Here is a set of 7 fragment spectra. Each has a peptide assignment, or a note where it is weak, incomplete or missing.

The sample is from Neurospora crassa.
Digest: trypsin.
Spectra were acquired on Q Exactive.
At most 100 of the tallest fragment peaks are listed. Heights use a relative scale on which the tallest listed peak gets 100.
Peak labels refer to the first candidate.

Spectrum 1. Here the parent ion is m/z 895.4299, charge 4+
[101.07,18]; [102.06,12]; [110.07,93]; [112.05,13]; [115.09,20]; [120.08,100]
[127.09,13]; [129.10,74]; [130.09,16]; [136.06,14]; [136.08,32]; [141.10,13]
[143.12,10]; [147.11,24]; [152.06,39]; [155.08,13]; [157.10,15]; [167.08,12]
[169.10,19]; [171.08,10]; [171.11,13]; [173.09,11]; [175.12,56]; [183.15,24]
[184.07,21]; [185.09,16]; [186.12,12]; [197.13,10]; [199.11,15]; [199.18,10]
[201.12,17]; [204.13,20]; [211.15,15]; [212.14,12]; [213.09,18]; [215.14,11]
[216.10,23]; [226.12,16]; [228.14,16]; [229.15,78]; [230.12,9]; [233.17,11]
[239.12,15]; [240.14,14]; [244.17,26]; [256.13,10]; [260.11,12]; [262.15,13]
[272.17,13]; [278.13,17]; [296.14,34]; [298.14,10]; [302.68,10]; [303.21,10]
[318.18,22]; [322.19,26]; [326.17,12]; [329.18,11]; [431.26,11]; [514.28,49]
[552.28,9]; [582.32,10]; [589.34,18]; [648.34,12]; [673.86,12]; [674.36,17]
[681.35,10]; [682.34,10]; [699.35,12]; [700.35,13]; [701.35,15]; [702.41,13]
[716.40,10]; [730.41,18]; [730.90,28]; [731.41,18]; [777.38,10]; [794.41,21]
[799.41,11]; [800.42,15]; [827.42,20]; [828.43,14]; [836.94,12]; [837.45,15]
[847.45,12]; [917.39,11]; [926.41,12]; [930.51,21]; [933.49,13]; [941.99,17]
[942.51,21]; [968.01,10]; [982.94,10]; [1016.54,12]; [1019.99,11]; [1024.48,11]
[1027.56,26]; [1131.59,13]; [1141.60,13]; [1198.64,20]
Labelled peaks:
m/z 147.11: y1 +K
m/z 204.13: y2 +G
m/z 318.18: y3 +N
m/z 431.26: y4 +L
m/z 589.34: y6 +SA
m/z 702.41: y7 +L
m/z 930.51: y9 +PM
m/z 1027.56: y10 +P
m/z 514.28: y10++
m/z 1141.60: y12 +GG
m/z 1198.64: y13 +G
m/z 296.14: b3 +ASH
m/z 827.42: b8
m/z 926.41: b18++
m/z 982.94: b19++ +I
m/z 129.10: y1-H2O
m/z 130.09: y1-NH3
m/z 186.12: y2-H2O
m/z 278.13: b3-H2O
m/z 917.39: b18-H2O++
m/z 216.10: int TGG
m/z 228.14: int GGL
m/z 329.18: int TGGL
m/z 110.07: immonium H
Possible sequences: {"ASHPSLPHPPM[+15.9949]S[+79.9663]PSSSSAISTGGLGGGPPMLSALNGK as its M+1 isotope": "50%", "ASHPSLPHPPM[+15.9949]SPS[+79.9663]SSSAISTGGLGGGPPMLSALNGK as its M+1 isotope": "10%", "ASHPSLPHPPM[+15.9949]SPSSS[+79.9663]SAISTGGLGGGPPMLSALNGK as its M+1 isotope": "10%", "ASHPSLPHPPM[+15.9949]SPSS[+79.9663]SSAISTGGLGGGPPMLSALNGK as its M+1 isotope": "10%", "something unlisted": "20%"}
The site of the modification is ambiguous.

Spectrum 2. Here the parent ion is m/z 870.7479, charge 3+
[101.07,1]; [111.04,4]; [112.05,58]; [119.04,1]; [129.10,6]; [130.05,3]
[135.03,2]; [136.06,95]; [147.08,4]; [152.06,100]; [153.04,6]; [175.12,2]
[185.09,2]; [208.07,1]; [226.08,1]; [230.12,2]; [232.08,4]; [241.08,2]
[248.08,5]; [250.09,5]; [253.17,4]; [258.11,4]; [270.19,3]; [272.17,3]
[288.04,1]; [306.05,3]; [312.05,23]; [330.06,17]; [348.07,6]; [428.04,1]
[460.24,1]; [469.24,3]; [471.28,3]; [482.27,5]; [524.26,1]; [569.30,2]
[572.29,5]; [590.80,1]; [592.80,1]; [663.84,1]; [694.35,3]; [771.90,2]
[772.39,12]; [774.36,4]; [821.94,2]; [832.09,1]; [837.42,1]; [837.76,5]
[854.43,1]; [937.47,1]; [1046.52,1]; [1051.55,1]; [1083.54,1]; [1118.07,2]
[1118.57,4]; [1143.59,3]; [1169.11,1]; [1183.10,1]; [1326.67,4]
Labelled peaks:
m/z 147.08: y1 +Q
m/z 270.19: b2 +IR
m/z 482.27: b4 +PD
m/z 569.30: b5 +S
m/z 854.43: b8 +PST
m/z 1083.54: b10 +TQ
m/z 592.80: b11++ +T
m/z 130.05: y1-NH3
m/z 258.11: y2-H2O
m/z 1326.67: y12-H3PO4
m/z 663.84: y12-H3PO4++
m/z 253.17: b2-NH3
m/z 175.12: b3-H2O++
m/z 937.47: b9-H2O
m/z 469.24: b9-H2O++
m/z 1118.07: b21-H3PO4++
m/z 837.42: parent-H3PO4+++
m/z 101.07: immonium Q
m/z 837.76: parent-H3PO4+++ isotope
m/z 1118.57: b21-H3PO4++ isotope
Possible sequences: {"IRPDSPSTTQTPSSTRPVS[+79.9663]EKEQ as its M+2 isotope": "35%", "IRPDSPSTTQTPSS[+79.9663]TRPVSEKEQ as its M+2 isotope": "20%", "IRPDSPSTTQTPS[+79.9663]STRPVSEKEQ as its M+2 isotope": "15%", "IRPDSPSTTQTPSST[+79.9663]RPVSEKEQ as its M+2 isotope": "15%"}
The site of the modification is ambiguous.

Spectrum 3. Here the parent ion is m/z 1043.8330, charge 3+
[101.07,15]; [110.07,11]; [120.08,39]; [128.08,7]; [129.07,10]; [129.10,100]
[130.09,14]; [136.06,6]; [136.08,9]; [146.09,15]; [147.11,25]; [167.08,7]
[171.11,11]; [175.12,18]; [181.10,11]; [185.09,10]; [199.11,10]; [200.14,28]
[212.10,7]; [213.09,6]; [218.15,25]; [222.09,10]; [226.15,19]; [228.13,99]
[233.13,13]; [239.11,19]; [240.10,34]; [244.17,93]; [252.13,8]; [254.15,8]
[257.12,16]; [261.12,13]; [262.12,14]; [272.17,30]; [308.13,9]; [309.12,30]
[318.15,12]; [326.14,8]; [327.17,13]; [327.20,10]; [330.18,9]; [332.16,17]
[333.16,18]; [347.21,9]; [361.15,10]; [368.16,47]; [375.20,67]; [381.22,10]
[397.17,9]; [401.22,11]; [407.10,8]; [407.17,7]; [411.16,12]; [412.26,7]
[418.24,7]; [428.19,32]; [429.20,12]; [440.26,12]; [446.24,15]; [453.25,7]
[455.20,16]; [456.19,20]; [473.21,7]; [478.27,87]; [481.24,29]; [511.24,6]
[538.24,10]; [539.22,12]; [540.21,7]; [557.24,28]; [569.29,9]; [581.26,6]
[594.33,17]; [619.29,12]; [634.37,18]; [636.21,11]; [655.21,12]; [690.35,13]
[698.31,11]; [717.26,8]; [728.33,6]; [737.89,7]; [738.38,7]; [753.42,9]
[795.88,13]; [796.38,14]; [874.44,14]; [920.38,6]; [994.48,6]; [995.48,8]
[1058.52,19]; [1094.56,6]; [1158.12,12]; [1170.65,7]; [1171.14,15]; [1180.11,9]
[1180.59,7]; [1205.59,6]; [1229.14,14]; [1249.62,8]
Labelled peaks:
m/z 147.11: y1 +K
m/z 244.17: y2 +P
m/z 698.31: y6
m/z 407.17: y7++ +D
m/z 795.88: y15++
m/z 1180.11: y23++
m/z 257.12: b2 +QQ
m/z 129.10: y1-H2O
m/z 130.09: y1-NH3
m/z 226.15: y2-H2O
m/z 327.20: y3-H3PO4
m/z 239.11: b2-H2O
m/z 240.10: b2-NH3
m/z 326.14: b3-H3PO4
m/z 407.10: b3-NH3
m/z 473.21: b4-H3PO4
m/z 655.21: b5-NH3
m/z 101.07: a1
m/z 120.08: immonium F
m/z 796.38: y15++ isotope
Possible sequences: {"QQS[+79.9663]FTPTAGIELAIPSRPATPADATTT[+79.9663]PK as its M+2 isotope": "35%", "QQSFT[+79.9663]PTAGIELAIPSRPATPADATTT[+79.9663]PK as its M+2 isotope": "10%", "QQS[+79.9663]FTPTAGIELAIPS[+79.9663]RPATPADATTTPK as its M+2 isotope": "10%", "QQS[+79.9663]FTPTAGIELAIPSRPAT[+79.9663]PADATTTPK as its M+2 isotope": "10%", "something unlisted": "35%"}
The site of the modification is ambiguous.

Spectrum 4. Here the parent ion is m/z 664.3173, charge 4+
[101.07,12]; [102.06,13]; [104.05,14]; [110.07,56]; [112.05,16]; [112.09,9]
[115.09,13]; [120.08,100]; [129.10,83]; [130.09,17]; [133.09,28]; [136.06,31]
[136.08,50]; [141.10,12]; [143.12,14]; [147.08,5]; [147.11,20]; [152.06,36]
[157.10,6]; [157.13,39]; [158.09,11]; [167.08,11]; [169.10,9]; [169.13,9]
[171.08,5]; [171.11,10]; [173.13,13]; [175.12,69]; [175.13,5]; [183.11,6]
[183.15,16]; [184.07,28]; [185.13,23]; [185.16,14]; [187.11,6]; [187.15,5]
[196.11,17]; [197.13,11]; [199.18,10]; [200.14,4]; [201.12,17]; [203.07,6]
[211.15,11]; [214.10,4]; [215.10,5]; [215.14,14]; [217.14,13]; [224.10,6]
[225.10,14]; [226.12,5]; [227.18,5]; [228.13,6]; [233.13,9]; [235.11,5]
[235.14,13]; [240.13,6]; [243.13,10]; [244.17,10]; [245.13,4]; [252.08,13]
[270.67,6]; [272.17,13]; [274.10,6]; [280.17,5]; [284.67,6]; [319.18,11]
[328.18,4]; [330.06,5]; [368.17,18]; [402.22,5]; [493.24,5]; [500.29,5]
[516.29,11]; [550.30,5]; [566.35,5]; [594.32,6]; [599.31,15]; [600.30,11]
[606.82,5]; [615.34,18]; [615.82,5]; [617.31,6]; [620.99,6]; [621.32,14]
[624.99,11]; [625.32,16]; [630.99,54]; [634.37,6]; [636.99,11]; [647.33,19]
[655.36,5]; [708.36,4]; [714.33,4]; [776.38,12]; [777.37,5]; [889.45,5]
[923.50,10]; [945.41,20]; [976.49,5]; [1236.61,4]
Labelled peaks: none
Possible sequences: none found

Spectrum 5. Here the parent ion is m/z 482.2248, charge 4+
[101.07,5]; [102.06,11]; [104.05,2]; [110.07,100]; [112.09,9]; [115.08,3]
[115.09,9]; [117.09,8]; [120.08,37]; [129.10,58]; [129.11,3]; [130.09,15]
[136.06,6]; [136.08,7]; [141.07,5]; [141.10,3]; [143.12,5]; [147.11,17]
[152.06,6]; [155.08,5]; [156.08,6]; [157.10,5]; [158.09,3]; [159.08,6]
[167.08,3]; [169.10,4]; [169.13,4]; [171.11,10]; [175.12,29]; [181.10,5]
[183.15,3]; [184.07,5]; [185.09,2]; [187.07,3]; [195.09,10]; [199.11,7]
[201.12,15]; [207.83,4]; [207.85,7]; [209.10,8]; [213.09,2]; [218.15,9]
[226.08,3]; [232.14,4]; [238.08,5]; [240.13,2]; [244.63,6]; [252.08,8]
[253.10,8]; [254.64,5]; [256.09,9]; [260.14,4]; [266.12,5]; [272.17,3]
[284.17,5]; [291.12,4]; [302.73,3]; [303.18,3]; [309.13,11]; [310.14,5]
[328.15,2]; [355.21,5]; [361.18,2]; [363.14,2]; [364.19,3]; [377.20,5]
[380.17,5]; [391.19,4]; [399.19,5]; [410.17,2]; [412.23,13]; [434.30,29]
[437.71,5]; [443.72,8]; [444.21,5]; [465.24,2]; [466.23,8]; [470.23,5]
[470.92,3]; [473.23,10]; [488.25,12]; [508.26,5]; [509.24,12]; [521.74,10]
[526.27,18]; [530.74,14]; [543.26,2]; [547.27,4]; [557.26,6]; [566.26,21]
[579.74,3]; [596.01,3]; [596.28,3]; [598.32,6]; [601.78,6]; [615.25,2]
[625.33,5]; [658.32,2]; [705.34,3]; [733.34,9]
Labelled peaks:
m/z 147.11: y1 +K
m/z 218.15: y2 +A
m/z 355.21: y3 +H
m/z 412.23: y4 +G
m/z 526.27: y5 +N
m/z 187.07: b2 +GE
m/z 579.74: b10++
m/z 615.25: b11++ +A
m/z 129.10: y1-H2O
m/z 130.09: y1-NH3
m/z 201.12: y2-NH3
m/z 509.24: y5-NH3
m/z 256.09: b3-H3PO4
m/z 596.28: b6-H3PO4
m/z 733.34: b7-H3PO4
m/z 530.74: b10-H3PO4++
m/z 566.26: b11-H3PO4++
m/z 601.78: b12-H3PO4++
m/z 159.08: a2
m/z 266.12: int GHA
m/z 309.13: int NGH
m/z 310.14: int PTE-H2O
m/z 328.15: int PTE
m/z 380.17: int NGHA
m/z 399.19: int PTEA
m/z 102.06: immonium E
m/z 110.07: immonium H
m/z 112.09: immonium R-NH3
m/z 129.11: immonium R
Possible sequences: {"GES[+79.9663]PSRHPTEAAVNGHAK as its M+1 isotope": "90%", "GESPS[+79.9663]RHPTEAAVNGHAK as its M+1 isotope": "5%"}
The site of the modification is ambiguous.

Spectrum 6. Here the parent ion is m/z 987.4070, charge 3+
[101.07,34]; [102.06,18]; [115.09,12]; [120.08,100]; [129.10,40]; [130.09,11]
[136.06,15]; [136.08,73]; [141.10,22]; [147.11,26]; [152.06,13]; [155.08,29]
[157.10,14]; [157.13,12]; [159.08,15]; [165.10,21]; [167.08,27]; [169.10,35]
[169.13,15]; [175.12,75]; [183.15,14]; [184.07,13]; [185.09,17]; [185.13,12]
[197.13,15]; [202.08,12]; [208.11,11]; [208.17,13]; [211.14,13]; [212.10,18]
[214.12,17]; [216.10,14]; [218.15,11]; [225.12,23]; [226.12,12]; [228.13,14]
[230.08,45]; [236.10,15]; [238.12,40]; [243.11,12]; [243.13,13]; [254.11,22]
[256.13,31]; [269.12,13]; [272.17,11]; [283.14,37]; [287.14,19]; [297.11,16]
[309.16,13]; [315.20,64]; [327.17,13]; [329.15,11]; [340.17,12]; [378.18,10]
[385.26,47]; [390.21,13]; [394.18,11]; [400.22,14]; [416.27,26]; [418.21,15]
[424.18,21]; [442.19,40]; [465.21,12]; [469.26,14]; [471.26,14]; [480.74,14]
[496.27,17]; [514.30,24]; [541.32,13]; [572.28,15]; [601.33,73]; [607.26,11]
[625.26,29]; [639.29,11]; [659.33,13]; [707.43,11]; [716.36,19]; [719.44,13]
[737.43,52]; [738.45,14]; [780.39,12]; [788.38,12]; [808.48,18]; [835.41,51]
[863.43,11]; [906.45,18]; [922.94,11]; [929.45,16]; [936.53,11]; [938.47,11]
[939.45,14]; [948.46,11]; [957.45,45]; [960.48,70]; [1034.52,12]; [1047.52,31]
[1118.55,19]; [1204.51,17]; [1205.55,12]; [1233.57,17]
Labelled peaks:
m/z 175.12: y1 +R
m/z 514.30: y4 +PLE
m/z 601.33: y5 +S
m/z 716.36: y6 +D
m/z 863.43: y7 +F
m/z 960.48: y8 +P
m/z 480.74: y8++
m/z 1047.52: y9 +S
m/z 1118.55: y10 +A
m/z 1233.57: y11 +D
m/z 780.39: y15++
m/z 788.38: b7
m/z 287.14: y2-NH3
m/z 400.22: y3-NH3
m/z 469.26: b4-H2O
m/z 238.12: int PGT-H2O
m/z 256.13: int PGT
m/z 327.17: int PGTA
m/z 442.19: int PGTAD
m/z 101.07: immonium Q
m/z 102.06: immonium E
m/z 120.08: immonium F
m/z 136.08: immonium Y
Possible sequences: {"RTQTEATS[+79.9663]DS[+79.9663]YPGTADASPFDSPLER as its M+1 isotope": "30%", "RTQTEATS[+79.9663]DSY[+79.9663]PGTADASPFDSPLER as its M+1 isotope": "10%", "RTQTEAT[+79.9663]SDS[+79.9663]YPGTADASPFDSPLER as its M+1 isotope": "5%", "RTQT[+79.9663]EATSDS[+79.9663]YPGTADASPFDSPLER as its M+1 isotope": "5%", "something unlisted": "50%"}
The site of the modification is ambiguous.

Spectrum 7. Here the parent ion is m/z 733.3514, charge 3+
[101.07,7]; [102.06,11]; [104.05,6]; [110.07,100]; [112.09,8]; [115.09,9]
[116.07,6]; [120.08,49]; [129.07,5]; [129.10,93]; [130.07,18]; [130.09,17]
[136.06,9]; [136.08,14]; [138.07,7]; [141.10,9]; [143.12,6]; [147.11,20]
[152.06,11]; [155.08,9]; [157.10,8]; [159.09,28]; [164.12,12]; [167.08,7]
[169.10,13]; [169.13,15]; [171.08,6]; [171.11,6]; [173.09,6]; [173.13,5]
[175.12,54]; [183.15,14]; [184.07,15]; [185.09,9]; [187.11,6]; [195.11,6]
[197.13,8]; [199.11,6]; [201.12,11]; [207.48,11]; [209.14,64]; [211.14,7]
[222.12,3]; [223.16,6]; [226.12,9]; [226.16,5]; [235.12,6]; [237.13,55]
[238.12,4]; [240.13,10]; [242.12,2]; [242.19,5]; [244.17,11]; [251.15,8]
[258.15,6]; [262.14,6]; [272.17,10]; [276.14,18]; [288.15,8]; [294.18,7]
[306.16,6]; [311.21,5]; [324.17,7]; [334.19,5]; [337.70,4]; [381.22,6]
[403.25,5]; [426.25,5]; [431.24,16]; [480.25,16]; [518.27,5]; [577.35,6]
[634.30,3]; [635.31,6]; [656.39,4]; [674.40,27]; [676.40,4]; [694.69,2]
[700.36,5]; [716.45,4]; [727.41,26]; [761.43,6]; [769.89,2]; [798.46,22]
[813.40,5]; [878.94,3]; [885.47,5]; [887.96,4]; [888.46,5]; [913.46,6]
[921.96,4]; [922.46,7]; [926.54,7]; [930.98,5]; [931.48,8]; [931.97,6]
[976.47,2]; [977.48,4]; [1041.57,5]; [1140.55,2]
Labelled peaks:
m/z 147.11: y1 +K
m/z 244.17: y2 +P
m/z 381.22: y3 +H
m/z 577.35: y5 +PV
m/z 674.40: y6 +P
m/z 337.70: y6++
m/z 761.43: y7 +S
m/z 201.12: b2 +SL
m/z 129.10: y1-H2O
m/z 130.09: y1-NH3
m/z 226.16: y2-H2O
m/z 311.21: b3-H2O
m/z 977.48: b18-H3PO4++
m/z 173.13: a2
m/z 294.18: int PPV
m/z 334.19: int PVH
m/z 431.24: int PPVH
m/z 110.07: immonium H
m/z 159.09: immonium W
Possible sequences: {"SLKPVTDNS[+79.9663]DNWSPPVHPK": "30%", "S[+79.9663]LKPVTDNSDNWSPPVHPK": "20%", "SLKPVTDNSDNWS[+79.9663]PPVHPK": "15%", "SLKPVT[+79.9663]DNSDNWSPPVHPK": "15%", "something unlisted": "20%"}
The site of the modification is ambiguous.